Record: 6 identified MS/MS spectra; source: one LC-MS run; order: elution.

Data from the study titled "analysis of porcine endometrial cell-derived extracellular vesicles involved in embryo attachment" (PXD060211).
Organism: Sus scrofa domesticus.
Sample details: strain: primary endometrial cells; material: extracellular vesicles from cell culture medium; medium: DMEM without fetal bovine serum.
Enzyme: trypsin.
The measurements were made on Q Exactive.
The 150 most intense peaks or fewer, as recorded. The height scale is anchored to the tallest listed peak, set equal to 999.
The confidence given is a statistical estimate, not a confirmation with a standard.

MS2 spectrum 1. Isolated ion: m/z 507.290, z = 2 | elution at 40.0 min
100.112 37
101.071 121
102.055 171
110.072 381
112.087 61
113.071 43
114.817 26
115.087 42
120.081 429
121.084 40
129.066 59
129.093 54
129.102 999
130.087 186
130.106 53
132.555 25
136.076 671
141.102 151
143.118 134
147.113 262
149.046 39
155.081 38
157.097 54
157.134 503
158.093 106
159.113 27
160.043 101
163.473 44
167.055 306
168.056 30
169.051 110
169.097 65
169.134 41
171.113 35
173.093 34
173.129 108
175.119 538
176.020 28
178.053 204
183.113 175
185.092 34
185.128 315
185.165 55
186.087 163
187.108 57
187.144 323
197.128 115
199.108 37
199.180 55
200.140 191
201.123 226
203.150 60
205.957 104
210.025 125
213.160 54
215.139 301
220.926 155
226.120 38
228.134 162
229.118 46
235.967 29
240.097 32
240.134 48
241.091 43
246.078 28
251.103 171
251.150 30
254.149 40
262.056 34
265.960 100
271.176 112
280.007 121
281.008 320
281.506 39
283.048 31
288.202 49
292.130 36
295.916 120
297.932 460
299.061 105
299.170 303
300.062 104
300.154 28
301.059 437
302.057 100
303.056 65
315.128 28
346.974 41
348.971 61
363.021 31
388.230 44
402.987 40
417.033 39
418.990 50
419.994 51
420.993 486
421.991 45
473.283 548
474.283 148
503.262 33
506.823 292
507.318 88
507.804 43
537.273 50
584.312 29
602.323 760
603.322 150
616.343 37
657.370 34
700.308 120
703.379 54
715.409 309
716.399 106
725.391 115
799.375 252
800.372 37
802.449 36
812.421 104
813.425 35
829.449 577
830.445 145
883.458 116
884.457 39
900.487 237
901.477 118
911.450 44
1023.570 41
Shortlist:
1. LANLEGQIR (prob. 99%)
Modifications: none; Explained intensity: 30%
Ion assignments: 101.07 [immonium Q], 102.06 [immonium E], 112.09 [immonium R-NH3], 157.13 [a2], 158.09 [y1-NH3], 175.12 [y1], 185.13 [b2], 271.18 [a3], 288.20 [y2], 299.17 [b3], 300.15 [internal-LEG], 315.13 [internal-EGQ], 473.28 [y4], 474.28 [y4 13C], 584.31 [y5-H2O], 602.32 [y5], 603.32 [y5 13C], 715.41 [y6], 812.42 [y7-NH3], 813.43 [y7-NH3 13C], 829.45 [y7], 883.46 [y8-NH3], 884.46 [y8-NH3 13C], 900.49 [y8]

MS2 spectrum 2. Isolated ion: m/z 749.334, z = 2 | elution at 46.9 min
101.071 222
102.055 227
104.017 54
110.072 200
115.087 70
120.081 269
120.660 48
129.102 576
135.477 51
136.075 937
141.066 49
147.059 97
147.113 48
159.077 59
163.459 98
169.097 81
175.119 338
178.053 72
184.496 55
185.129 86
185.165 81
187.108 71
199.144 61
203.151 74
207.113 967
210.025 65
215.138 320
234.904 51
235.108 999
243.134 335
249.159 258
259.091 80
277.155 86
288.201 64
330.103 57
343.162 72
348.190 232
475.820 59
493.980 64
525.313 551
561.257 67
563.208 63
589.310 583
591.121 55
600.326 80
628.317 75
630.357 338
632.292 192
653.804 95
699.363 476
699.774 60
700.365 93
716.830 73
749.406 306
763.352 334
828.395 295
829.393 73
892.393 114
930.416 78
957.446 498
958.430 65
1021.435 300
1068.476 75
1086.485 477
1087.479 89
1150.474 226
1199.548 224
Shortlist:
1. AYLEEEC[+71.0371]PGM[+15.9949]LR (prob. 90%)
Ion assignments: 102.06 [immonium E], 136.08 [immonium Y], 175.12 [y1], 207.11 [a2], 215.14 [internal-LE-CO], 235.11 [b2], 243.13 [internal-LE], 249.16 [internal-YL-CO], 259.09 [internal-EE], 277.16 [internal-YL], 288.20 [y2], 348.19 [b3], 525.31 [y5-CH4SO], 589.31 [y5], 632.29 [y10 2+], 763.35 [y6], 828.40 [y7-CH4SO], 829.39 [y7-CH4SO 13C], 892.39 [y7], 957.45 [y8-CH4SO], 1021.44 [y8], 1086.49 [y9-CH4SO], 1150.47 [y9]

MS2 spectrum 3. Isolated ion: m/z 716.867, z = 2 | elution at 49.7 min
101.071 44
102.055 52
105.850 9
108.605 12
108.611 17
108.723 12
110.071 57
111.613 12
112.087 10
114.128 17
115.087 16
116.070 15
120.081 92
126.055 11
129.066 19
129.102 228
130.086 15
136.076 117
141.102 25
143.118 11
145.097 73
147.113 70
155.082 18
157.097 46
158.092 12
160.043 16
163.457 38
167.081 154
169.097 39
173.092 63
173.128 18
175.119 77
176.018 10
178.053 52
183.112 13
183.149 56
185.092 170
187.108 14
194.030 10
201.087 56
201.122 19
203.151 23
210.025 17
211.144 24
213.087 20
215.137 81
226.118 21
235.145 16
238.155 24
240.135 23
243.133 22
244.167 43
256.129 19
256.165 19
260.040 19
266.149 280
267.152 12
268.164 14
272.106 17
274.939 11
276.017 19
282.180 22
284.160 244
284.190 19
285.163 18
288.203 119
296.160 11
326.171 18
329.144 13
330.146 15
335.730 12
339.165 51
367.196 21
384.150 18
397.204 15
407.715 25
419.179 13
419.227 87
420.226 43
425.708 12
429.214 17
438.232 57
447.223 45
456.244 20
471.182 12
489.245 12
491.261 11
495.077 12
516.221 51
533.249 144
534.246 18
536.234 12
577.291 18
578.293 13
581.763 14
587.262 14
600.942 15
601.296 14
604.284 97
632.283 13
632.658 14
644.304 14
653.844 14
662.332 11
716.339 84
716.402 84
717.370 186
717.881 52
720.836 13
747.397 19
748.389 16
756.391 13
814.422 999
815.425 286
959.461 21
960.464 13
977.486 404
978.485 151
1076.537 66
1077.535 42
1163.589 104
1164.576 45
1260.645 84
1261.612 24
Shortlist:
1. TAPSVYPLAPC[+71.0371]SR (prob. 90%)
Ion assignments: 112.09 [immonium R-NH3], 136.08 [immonium Y], 141.10 [internal-AP-CO], 145.10 [a2], 155.08 [b2-H2O], 157.10 [internal-PS-CO], 158.09 [y1-NH3], 167.08 [internal-PS-H2O], 169.10 [internal-AP], 173.09 [b2], 175.12 [y1], 183.15 [internal-PL-CO], 185.09 [internal-PS], 187.11 [internal-SV], 211.14 [internal-PL], 256.13 [internal-APS], 266.15 [internal-PSV-H2O], 267.15 [internal-PSV-H2O 13C], 272.11 [internal-PC[+71.0371]], 282.18 [internal-PLA], 284.16 [internal-PSV], 285.16 [internal-PSV 13C], 339.17 [b4-H2O], 407.72 [y7 2+], 438.23 [b5-H2O], 447.22 [internal-PSVY], 456.24 [b5], 489.25 [y8 2+], 516.22 [y4-NH3], 533.25 [y4], 587.26 [y5-NH3], 601.30 [b6-H2O], 604.28 [y5], 814.42 [y7], 815.43 [y7 13C], 959.46 [y8-H2O], 960.46 [y8-H2O 13C], 977.49 [y8], 978.49 [y8 13C], 1163.59 [y10], 1260.65 [y11]

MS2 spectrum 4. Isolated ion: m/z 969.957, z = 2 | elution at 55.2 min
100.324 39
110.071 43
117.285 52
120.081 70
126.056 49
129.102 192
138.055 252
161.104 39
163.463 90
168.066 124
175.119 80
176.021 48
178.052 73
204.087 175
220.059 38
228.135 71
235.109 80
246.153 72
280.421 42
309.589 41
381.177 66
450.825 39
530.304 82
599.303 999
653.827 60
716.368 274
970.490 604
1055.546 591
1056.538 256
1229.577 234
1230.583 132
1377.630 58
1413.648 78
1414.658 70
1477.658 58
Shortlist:
1. FSVQTM[+15.9949]C[+71.0371]PIEGEGNIAR (prob. 90%)
Ion assignments: 120.08 [immonium F], 175.12 [y1], 235.11 [b2], 246.15 [y2], 530.30 [y5], 716.37 [y7], 1055.55 [y10], 1229.58 [y11], 1230.58 [y11 13C], 1477.66 [y13]

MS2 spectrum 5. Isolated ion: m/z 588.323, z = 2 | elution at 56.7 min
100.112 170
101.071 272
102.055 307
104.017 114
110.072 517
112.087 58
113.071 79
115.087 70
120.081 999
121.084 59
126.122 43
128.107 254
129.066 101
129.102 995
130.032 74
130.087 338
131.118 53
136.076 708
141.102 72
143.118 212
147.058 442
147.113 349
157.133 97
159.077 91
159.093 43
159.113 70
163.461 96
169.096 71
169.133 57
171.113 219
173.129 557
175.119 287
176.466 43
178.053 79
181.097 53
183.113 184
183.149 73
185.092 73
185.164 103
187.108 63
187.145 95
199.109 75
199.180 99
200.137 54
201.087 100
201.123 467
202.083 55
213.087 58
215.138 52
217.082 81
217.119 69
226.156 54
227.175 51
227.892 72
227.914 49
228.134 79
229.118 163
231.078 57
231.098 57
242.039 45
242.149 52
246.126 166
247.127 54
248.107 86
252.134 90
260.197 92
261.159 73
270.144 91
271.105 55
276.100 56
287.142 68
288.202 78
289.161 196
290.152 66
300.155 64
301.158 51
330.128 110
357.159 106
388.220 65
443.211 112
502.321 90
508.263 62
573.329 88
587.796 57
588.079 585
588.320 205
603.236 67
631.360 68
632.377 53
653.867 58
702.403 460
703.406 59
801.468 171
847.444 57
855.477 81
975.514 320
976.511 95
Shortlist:
1. VTC[+71.0371]VAEELLK (prob. 90%)
Ion assignments: 102.06 [immonium E], 129.10 [y1-H2O], 130.09 [y1-NH3], 147.11 [y1], 173.13 [a2], 183.11 [b2-H2O], 201.12 [b2], 260.20 [y2], 300.16 [internal-VAE], 330.13 [internal-AEE], 357.16 [b3-H2O], 443.21 [internal-AEEL], 502.32 [y4], 588.32 [precursor 2+], 631.36 [y5], 702.40 [y6], 703.41 [y6 13C], 801.47 [y7], 975.51 [y8], 976.51 [y8 13C]

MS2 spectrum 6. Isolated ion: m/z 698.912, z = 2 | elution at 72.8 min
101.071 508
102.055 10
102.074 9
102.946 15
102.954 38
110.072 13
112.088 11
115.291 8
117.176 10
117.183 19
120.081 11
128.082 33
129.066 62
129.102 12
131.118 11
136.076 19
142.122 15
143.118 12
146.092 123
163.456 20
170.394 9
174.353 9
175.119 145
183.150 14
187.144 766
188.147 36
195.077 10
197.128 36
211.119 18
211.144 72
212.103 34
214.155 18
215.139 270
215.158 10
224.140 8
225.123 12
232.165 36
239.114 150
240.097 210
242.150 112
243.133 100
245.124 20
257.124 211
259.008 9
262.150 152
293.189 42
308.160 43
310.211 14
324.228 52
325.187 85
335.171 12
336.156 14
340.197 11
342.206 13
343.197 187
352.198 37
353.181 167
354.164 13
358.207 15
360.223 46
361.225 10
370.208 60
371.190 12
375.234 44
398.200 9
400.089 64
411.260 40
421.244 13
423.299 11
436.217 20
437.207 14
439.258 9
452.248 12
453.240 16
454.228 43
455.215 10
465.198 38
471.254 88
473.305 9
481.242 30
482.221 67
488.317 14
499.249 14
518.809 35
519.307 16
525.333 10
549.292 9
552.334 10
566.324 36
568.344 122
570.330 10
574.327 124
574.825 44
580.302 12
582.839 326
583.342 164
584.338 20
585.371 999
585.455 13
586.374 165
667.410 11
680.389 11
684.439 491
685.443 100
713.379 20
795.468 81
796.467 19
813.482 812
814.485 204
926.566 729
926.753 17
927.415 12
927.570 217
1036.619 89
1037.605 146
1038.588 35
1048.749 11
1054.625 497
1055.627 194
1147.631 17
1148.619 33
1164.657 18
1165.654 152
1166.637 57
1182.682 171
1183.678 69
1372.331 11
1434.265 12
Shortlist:
1. TLQQLEVPLISR (prob. 99%)
Modifications: none; Explained intensity: 83%
Ion assignments: 101.07 [immonium Q], 102.06 [immonium E], 102.07 [immonium Q 13C], 112.09 [immonium R-NH3], 175.12 [y1], 183.15 [internal-PL-CO], 187.14 [a2], 188.15 [a2 13C], 197.13 [b2-H2O], 211.14 [internal-PL], 214.16 [internal-LQ-CO], 215.14 [b2], 225.12 [internal-LE-H2O], 242.15 [internal-LQ], 243.13 [internal-LE], 245.12 [y2-NH3], 257.12 [internal-QQ], 262.15 [y2], 310.21 [internal-VPL], 324.23 [internal-PLI], 325.19 [b3-H2O], 343.20 [b3], 353.18 [internal-QLE-H2O], 358.21 [y3-NH3], 370.21 [internal-LQQ], 371.19 [internal-QLE], 375.23 [y3], 411.26 [internal-PLIS], 423.30 [internal-VPLI], 439.26 [internal-LEVP], 454.23 [b4-NH3], 471.25 [b4], 488.32 [y4], 499.25 [internal-QQLE], 518.81 [y9-H2O 2+], 519.31 [y9-H2O 2+ 13C], 566.32 [b5-H2O], 568.34 [y5-NH3], 582.84 [y10-H2O 2+], 583.34 [y10-H2O 2+ 13C], 585.37 [y5], 586.37 [y5 13C], 667.41 [y6-NH3], 684.44 [y6], 685.44 [y6 13C], 713.38 [b6], 795.47 [y7-H2O], 796.47 [y7-H2O 13C], 813.48 [y7], 814.49 [y7 13C], 926.57 [y8], 927.57 [y8 13C], 1036.62 [y9-H2O], 1037.61 [y9-NH3], 1054.63 [y9], 1055.63 [y9 13C], 1165.65 [y10-NH3], 1182.68 [y10], 1183.68 [y10 13C]